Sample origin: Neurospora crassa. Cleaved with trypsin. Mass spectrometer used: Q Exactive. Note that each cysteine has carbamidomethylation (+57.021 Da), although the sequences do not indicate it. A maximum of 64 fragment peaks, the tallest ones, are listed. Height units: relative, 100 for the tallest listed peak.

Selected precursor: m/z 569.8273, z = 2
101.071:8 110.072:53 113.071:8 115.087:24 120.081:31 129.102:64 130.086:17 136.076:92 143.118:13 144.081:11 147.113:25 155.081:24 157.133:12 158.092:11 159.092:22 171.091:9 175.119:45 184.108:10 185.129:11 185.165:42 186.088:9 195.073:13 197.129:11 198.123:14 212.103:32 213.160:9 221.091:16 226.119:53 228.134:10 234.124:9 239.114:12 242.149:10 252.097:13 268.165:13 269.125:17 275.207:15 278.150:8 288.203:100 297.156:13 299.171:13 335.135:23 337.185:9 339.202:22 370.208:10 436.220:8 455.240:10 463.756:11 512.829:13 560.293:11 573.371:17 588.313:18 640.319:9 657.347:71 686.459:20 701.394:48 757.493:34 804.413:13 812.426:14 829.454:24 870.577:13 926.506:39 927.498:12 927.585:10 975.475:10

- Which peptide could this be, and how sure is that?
  VIPQLNADLR (90%)

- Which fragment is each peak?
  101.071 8 immonium Q
110.072 53 unassigned
113.071 8 unassigned
115.087 24 unassigned
120.081 31 unassigned
129.102 64 unassigned
130.086 17 unassigned
136.076 92 unassigned
143.118 13 unassigned
144.081 11 unassigned
147.113 25 unassigned
155.081 24 unassigned
157.133 12 unassigned
158.092 11 y1-NH3
159.092 22 unassigned
171.091 9 unassigned
175.119 45 y1
184.108 10 unassigned
185.129 11 unassigned
185.165 42 a2
186.088 9 unassigned
195.073 13 unassigned
197.129 11 unassigned
198.123 14 unassigned
212.103 32 unassigned
213.160 9 b2
221.091 16 unassigned
226.119 53 unassigned
228.134 10 unassigned
234.124 9 unassigned
239.114 12 unassigned
242.149 10 unassigned
252.097 13 unassigned
268.165 13 unassigned
269.125 17 unassigned
275.207 15 unassigned
278.150 8 unassigned
288.203 100 y2
297.156 13 unassigned
299.171 13 int. LNA
335.135 23 unassigned
337.185 9 unassigned
339.202 22 int. IPQ
370.208 10 unassigned
436.220 8 unassigned
455.240 10 y8-NH3²⁺
463.756 11 y8²⁺
512.829 13 unassigned
560.293 11 unassigned
573.371 17 unassigned
588.313 18 y5
640.319 9 unassigned
657.347 71 unassigned
686.459 20 unassigned
701.394 48 y6
757.493 34 unassigned
804.413 13 unassigned
812.426 14 y7-NH3
829.454 24 y7
870.577 13 unassigned
926.506 39 y8
927.498 12 unassigned
927.585 10 unassigned
975.475 10 unassigned